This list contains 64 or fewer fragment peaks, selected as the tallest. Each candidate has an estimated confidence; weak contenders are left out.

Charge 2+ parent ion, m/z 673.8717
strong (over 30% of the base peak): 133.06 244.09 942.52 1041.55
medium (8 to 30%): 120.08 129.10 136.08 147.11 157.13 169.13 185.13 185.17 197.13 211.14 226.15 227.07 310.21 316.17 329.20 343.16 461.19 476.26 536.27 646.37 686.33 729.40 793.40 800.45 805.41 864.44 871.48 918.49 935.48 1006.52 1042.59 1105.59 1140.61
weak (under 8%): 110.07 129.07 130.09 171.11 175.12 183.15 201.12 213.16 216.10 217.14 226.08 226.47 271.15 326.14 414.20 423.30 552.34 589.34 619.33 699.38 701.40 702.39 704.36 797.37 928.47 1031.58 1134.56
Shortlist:
#1 LAMLLTDSQNIK, 0.85
PTMs: none | Monoisotopic mass: 1345.7275 Da | Precursor error: +1.0 ppm | Bonds covered: 7 of 11 | Measured neutral mass: 1345.729 Da | Stretches of unproven order: L1-A2, S8-I11
Interpreted peaks: {"805.41": "y7", "185.13": "b2", "316.17": "b3", "129.10": "y1-18", "918.49": "y8", "157.13": "a2", "147.11": "y1", "589.34": "y5", "704.36": "y6", "130.09": "y1-17", "1031.58": "y9"}

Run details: Proteolysis was carried out with trypsin. How were the ions fragmented? By HCD.